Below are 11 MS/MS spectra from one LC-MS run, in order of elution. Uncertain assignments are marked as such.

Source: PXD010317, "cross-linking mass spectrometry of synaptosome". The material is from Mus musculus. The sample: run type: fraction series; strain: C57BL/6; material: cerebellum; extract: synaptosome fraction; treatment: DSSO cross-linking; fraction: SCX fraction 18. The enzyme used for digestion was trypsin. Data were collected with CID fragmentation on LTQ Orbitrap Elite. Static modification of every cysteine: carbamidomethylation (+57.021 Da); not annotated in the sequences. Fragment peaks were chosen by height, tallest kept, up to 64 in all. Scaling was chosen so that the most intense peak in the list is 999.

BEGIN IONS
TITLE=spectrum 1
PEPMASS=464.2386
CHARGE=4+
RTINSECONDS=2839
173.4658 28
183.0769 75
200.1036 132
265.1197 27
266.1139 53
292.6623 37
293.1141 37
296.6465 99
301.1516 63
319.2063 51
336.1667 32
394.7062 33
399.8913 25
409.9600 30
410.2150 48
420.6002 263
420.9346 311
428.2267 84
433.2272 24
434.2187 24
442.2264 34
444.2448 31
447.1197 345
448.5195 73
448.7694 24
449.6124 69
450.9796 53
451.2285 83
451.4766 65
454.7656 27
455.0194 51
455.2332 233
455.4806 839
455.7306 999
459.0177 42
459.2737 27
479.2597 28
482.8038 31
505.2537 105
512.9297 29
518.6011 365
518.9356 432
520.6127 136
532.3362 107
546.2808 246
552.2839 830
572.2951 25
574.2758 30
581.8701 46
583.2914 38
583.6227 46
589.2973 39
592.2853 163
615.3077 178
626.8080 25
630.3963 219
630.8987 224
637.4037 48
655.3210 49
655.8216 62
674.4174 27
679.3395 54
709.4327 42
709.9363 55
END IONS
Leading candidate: AQTPVQSCRLEGVSGHK
Assignment confidence: 90%
Precursor mass error: +2.1 ppm
Protein's organism: Mus musculus
Precursor neutral mass: 1852.925 Da
Matched peaks: 183.0769: b2-NH3+ | 200.1036: b2+ | 292.6623: y6++ | 301.1516: b3+ | 410.2150: y4-H2O+ | 428.2267: y4+ | 479.2597: b5-H2O+ | 518.6011: y14+++ | 518.9356: y14+++ iso1 | 552.2839: y15+++ | 615.3077: y11++ | 626.8080: b11-H2O++ | 655.3210: b12-H2O++ | 655.8216: b12-H2O++ iso1 | 679.3395: y12++

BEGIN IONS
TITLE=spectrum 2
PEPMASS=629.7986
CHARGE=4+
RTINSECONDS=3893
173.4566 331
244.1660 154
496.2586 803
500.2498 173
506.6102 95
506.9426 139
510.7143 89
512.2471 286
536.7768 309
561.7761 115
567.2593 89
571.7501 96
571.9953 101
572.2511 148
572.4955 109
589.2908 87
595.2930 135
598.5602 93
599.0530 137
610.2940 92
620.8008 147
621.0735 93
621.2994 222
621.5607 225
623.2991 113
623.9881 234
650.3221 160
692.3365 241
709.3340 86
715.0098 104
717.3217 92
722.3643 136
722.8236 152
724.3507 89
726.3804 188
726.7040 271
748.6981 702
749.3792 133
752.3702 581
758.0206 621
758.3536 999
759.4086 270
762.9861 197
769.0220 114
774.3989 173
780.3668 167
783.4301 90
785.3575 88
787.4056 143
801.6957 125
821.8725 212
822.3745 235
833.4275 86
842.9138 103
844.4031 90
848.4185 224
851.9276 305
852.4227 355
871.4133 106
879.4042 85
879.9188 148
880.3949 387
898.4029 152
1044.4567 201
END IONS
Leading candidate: LMENM[Oxidation]RNDISSHPPVEGSYAPR
Assignment confidence: 60%
Runners-up: LM[Oxidation]ENMRNDISSHPPVEGSYAPR, probability 30%
Localization is not certain.
Protein's organism: Mus musculus
Precursor neutral mass: 2515.165 Da
Matched peaks, assuming the first: 510.7143: b8++ | 536.7768: y10++ | 567.2593: b9++ | 650.3221: y6+ | 692.3365: y13++ | 715.0098: y19+++ | 722.8236: b12++ | 758.0206: y20+++ | 758.3536: y20+++ iso1 | 801.6957: y21+++

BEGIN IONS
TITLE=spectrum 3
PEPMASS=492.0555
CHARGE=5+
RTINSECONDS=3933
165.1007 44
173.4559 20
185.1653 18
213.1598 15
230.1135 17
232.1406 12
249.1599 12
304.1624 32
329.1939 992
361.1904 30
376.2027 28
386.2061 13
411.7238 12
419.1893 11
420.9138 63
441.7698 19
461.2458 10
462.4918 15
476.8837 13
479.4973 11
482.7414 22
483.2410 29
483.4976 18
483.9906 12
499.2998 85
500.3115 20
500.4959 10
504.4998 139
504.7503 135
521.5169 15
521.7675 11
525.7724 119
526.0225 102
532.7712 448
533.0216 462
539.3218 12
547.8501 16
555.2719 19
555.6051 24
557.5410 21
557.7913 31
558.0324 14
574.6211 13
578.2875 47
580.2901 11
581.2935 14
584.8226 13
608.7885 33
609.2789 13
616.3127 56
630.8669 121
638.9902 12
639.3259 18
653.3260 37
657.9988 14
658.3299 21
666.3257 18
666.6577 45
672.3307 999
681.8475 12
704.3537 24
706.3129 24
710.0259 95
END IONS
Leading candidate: TQGVVGPGPHEEQRPYPQGLPGR
Assignment confidence: 90%
Precursor mass error: +2.2 ppm
Protein's organism: Mus musculus
Precursor neutral mass: 2455.241 Da
Matched peaks: 165.1007: y3++ | 230.1135: b2+ | 232.1406: y2+ | 329.1939: y3+ | 386.2061: b4+ | 499.2998: y5+ | 578.2875: b16+++ | 638.9902: y17+++ | 639.3259: y17+++ iso1 | 653.3260: b18+++ | 657.9988: y18+++ | 658.3299: y18+++ iso1 | 672.3307: b19+++ | 710.0259: b20+++

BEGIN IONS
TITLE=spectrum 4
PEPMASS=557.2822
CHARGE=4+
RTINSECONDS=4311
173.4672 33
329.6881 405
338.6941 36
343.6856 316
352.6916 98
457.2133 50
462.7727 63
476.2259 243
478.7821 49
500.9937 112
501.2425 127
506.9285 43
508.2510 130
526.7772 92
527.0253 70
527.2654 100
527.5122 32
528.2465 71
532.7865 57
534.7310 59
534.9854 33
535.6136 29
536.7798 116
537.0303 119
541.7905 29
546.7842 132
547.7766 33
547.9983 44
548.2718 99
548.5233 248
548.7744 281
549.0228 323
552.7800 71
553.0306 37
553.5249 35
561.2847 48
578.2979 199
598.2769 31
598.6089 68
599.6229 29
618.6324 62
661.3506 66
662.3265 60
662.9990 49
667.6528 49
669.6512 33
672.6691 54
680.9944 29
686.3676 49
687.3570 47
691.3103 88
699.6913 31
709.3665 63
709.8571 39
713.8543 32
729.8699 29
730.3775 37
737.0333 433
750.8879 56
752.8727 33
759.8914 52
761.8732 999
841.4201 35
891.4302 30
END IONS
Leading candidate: QLDHPLPTAHPQVTYAYM[Oxidation]K
Assignment confidence: 90%
Precursor mass error: +2.6 ppm
Protein's organism: Mus musculus
Precursor neutral mass: 2225.100 Da
Matched peaks: 343.6856: b6-H2O++ | 352.6916: b6++ | 457.2133: y3+ | 476.2259: b4-H2O+ | 501.2425: y8-H2O++ | 508.2510: y13+++ | 528.2465: y4+ | 546.7842: b10-H2O++ | 552.7800: prec-H2O++++ | 553.0306: prec-NH3++++ | 578.2979: y15+++ | 662.3265: y17+++ | 686.3676: b6-H2O+ | 691.3103: y5+ | 709.3665: b13-NH3++ | 729.8699: y13-CH4SO++ | 730.3775: y13-CH4SO++ iso1 | 752.8727: y13-H2O++ | 759.8914: b14-NH3++ | 761.8732: y13++ | 841.4201: b15-NH3++ | 891.4302: y7+

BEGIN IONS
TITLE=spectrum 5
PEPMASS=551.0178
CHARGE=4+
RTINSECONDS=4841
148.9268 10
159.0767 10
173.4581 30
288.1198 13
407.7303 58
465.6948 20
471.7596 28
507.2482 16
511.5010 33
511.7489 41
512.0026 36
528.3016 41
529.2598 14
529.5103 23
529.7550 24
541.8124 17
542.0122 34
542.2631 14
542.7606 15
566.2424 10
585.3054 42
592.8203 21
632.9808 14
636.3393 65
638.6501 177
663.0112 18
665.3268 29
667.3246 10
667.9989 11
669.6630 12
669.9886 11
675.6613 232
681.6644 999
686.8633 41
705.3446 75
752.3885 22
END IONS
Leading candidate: SAECLHMTSELQPSLDRAR
Assignment confidence: 99%
Precursor mass error: +2.5 ppm
Protein's organism: Mus musculus
Precursor neutral mass: 2200.042 Da
Matched peaks: 159.0767: b2+ | 288.1198: b3+ | 407.7303: y7++ | 465.6948: b8++ | 471.7596: y8++ | 511.5010: y17++++ | 511.7489: y17++++ iso1 | 512.0026: y17++++ iso2 | 528.3016: y9++ | 529.2598: y18++++ | 529.5103: y18++++ iso1 | 585.3054: y15+++ | 592.8203: y10++ | 636.3393: y11++ | 638.6501: y16+++ | 681.6644: y17+++ | 686.8633: y12++ | 705.3446: y18+++ | 752.3885: y13++

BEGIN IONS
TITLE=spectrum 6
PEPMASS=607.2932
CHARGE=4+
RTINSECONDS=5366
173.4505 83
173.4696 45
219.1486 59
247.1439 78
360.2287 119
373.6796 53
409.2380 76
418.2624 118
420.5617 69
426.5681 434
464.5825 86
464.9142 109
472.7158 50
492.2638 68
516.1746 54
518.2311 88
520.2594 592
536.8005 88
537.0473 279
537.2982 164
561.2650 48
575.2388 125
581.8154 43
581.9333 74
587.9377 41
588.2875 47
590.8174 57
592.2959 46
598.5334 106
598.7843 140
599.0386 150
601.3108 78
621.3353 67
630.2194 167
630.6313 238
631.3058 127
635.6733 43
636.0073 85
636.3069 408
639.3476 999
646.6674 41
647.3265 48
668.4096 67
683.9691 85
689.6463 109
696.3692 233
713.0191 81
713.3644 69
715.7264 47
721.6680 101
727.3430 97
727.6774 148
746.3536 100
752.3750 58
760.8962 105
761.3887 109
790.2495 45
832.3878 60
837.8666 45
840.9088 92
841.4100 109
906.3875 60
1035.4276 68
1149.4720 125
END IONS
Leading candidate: FVLCPECENPETDLHVNPKK
Assignment confidence: 90%
Precursor mass error: +1.3 ppm
Protein's organism: Mus musculus
Precursor neutral mass: 2425.144 Da
Matched peaks: 219.1486: a2+ | 247.1439: b2+ | 360.2287: b3+ | 418.2624: y7++ | 426.5681: y11+++ | 464.5825: y12+++ | 464.9142: y12+++ iso1 | 492.2638: a4+ | 516.1746: int. PECE | 520.2594: b4+ | 581.8154: y10-H2O++ | 590.8174: y10++ | 630.2194: int. PECEN | 636.3069: y16+++ | 639.3476: y11++ | 689.6463: y17+++ | 696.3692: y12++ | 727.3430: y18+++ | 727.6774: y18+++ iso1 | 746.3536: b6+ | 752.3750: y13-NH3++ | 760.8962: y13++ | 832.3878: y14-NH3++ | 840.9088: y14++ | 841.4100: y14++ iso1 | 906.3875: b7+ | 1035.4276: b8+ | 1149.4720: b9+

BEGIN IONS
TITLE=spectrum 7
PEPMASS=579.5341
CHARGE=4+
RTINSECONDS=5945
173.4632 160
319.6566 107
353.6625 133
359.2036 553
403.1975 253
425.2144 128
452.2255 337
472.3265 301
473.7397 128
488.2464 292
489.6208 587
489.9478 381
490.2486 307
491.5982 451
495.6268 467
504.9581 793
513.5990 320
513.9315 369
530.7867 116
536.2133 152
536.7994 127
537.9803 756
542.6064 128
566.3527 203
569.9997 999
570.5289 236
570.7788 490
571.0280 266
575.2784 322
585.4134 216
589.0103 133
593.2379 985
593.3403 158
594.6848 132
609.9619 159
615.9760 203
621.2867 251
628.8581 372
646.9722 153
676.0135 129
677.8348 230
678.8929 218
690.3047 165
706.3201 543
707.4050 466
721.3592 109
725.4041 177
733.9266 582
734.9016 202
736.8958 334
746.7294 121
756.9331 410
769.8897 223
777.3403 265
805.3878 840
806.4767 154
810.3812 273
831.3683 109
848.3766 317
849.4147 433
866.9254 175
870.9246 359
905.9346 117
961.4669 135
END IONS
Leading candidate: CEDRPVVFTHLLASDSESPR
Assignment confidence: 90%
Precursor mass error: +2.6 ppm
Protein's organism: Mus musculus
Precursor neutral mass: 2314.107 Da
Matched peaks: 359.2036: y3+ | 452.2255: b11+++ | 488.2464: y4+ | 513.5990: b13+++ | 513.9315: b13+++ iso1 | 542.6064: b14+++ | 575.2784: y5+ | 609.9619: b16+++ | 621.2867: b10++ | 676.0135: y18+++ | 677.8348: b11++ | 690.3047: y6+ | 721.3592: y13-H2O++ | 769.8897: b13++ | 777.3403: y7+ | 848.3766: y8+ | 870.9246: b15++ | 905.9346: b16-NH3++ | 961.4669: y9+

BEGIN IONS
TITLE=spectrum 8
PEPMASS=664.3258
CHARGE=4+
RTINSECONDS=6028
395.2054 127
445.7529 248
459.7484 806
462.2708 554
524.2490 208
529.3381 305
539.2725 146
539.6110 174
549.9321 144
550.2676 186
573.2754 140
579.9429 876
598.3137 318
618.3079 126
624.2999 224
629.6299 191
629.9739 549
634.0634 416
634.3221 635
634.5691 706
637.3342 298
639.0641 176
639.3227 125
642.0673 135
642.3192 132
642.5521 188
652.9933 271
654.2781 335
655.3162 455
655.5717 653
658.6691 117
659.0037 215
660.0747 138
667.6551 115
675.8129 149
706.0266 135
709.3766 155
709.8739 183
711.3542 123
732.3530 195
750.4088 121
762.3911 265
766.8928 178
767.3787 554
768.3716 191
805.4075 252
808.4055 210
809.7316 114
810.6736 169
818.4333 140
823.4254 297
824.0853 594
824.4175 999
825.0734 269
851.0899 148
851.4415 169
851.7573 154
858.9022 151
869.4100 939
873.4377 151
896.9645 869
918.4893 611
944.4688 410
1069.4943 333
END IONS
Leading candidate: [Gln->pyro-Glu]-QRGAEELPDEESRVHSTLLEYGR
Assignment confidence: 90%
Precursor mass error: +0.3 ppm
Protein's organism: Mus musculus
Precursor neutral mass: 2653.274 Da
Matched peaks: 395.2054: y3+ | 524.2490: y4+ | 629.9739: y16+++ | 637.3342: y5+ | 654.2781: b6+ | 660.0747: prec-NH3++++ | 709.3766: y12++ | 709.8739: y12++ iso1 | 750.4088: y6+ | 767.3787: b7+ | 858.9022: b15++ | 944.4688: y16++

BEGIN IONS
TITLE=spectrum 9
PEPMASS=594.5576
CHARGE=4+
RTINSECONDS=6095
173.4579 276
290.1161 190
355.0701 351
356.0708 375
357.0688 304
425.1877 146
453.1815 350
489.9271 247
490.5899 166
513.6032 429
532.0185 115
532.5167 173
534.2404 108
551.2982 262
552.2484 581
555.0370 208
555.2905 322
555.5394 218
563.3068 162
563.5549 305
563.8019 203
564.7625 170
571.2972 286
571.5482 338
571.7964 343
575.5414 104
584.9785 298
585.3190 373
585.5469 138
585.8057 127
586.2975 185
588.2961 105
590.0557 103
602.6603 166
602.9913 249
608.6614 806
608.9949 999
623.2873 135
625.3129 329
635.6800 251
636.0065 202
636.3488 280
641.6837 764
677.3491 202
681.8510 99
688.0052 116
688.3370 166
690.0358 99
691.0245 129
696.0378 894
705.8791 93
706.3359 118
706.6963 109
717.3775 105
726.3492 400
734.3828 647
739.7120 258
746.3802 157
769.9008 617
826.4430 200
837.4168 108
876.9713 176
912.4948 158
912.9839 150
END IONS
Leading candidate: TGMYVATLAGSQSPKPLMVHMR
Assignment confidence: 90%
Precursor mass error: +2.2 ppm
Protein's organism: Mus musculus
Precursor neutral mass: 2374.201 Da
Matched peaks: 290.1161: b3+ | 425.1877: a4+ | 453.1815: b4+ | 489.9271: y13+++ | 513.6032: y14+++ | 534.2404: b5-H2O+ | 551.2982: y15+++ | 552.2484: b5+ | 555.0370: y20++++ | 555.2905: y20++++ iso1 | 555.5394: y20++++ iso2 | 584.9785: y16+++ | 590.0557: prec-H2O++++ | 608.6614: y17+++ | 608.9949: y17+++ iso1 | 623.2873: b6+ | 641.6837: y18+++ | 696.0378: y19+++ | 705.8791: y12++ | 734.3828: y13++ | 739.7120: y20+++ | 769.9008: y14++ | 826.4430: y15++ | 837.4168: b8+ | 876.9713: y16++ | 912.4948: y17++

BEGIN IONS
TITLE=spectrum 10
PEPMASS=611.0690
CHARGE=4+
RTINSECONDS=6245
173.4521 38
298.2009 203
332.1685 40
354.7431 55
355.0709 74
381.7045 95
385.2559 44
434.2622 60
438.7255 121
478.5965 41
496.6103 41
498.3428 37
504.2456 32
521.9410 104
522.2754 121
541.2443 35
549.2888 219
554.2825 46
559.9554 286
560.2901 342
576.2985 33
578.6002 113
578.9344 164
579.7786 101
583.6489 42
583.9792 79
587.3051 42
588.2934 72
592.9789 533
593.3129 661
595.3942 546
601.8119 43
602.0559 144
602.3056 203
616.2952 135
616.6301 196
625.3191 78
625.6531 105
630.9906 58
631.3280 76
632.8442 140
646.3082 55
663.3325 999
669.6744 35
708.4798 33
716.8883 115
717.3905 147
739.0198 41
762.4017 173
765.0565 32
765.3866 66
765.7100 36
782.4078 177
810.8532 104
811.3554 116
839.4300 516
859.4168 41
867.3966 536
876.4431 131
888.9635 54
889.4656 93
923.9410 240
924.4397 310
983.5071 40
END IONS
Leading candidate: SNREPNPDEAHTNSAILPLLPR
Assignment confidence: 60%
Precursor neutral mass: 2440.247 Da
Matched peaks: 298.2009: y5++ | 354.7431: y6++ | 385.2559: y3+ | 498.3428: y4+ | 578.6002: b16+++ | 578.9344: b16+++ iso1 | 595.3942: y5+ | 616.2952: b17+++ | 616.6301: b17+++ iso1 | 708.4798: y6+ | 810.8532: b15++ | 811.3554: b15++ iso1 | 867.3966: b16++ | 923.9410: b17++ | 924.4397: b17++ iso1

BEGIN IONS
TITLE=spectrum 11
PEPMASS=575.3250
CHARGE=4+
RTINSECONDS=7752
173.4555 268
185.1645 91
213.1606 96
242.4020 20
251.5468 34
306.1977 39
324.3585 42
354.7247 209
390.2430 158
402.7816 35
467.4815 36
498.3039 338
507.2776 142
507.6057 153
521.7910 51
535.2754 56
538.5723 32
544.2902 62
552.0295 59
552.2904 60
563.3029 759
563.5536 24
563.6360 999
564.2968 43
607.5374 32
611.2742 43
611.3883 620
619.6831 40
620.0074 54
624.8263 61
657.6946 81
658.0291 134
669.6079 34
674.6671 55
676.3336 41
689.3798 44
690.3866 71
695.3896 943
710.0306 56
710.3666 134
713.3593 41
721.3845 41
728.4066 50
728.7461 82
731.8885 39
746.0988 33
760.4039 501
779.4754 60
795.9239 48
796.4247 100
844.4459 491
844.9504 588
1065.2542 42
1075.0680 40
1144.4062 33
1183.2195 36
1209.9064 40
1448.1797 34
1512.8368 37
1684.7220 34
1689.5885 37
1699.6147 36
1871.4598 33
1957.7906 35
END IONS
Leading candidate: RIVELPAPADFLSLSSETKPK
Assignment confidence: 90%
Precursor mass error: +3.4 ppm
Protein's organism: Mus musculus
Precursor neutral mass: 2297.271 Da
Matched peaks: 306.1977: b5++ | 354.7247: b6++ | 390.2430: b7++ | 498.3039: b4+ | 507.2776: y14+++ | 563.3029: y16+++ | 563.6360: y16+++ iso1 | 611.3883: b5+ | 689.3798: y6+ | 760.4039: y14++ | 779.4754: b7+ | 795.9239: y15++ | 844.4459: y16++ | 844.9504: y16++ iso1